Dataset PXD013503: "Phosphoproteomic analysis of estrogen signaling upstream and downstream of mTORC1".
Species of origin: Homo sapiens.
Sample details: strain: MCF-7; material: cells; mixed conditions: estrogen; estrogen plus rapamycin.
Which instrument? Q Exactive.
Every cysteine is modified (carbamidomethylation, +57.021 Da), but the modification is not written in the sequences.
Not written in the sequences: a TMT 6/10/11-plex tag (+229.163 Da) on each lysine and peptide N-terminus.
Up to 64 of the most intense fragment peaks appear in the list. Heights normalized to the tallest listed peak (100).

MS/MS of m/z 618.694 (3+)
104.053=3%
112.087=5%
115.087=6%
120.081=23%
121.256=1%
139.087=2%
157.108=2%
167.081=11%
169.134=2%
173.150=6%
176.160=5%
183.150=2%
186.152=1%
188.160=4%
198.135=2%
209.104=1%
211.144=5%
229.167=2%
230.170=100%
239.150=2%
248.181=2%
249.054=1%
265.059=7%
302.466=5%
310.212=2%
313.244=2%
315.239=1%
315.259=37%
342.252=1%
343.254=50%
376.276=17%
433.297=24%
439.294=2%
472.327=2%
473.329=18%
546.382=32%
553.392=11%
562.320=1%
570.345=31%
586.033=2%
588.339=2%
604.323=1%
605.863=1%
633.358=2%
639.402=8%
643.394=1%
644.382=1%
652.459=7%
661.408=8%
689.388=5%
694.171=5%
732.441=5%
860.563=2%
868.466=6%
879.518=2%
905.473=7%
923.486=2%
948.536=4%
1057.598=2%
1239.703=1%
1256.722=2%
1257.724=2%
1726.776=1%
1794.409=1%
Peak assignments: imm(R-17) 112.087; imm(F) 120.081; int PI-28 183.150; int PI 211.144; intact tag 230.170; int PIV 310.212; a1 315.259; b1 343.254; y1 376.276; y2 433.297; b6-98^2+ 439.294; y3 546.382; b3 553.392; parent-98^3+ 586.033; b9-98^2+ 605.863; y4-18 643.394; y4-17 644.382; b4 652.459; y4 661.408; y5 732.441; y6 879.518; y7-98 948.536
Best hit: IPIVRS[Phospho]FADIGK (confidence 0.50); or IPLVRS[Phospho]FADIGK (confidence 0.50)
The sequence fits with Ile and with Leu.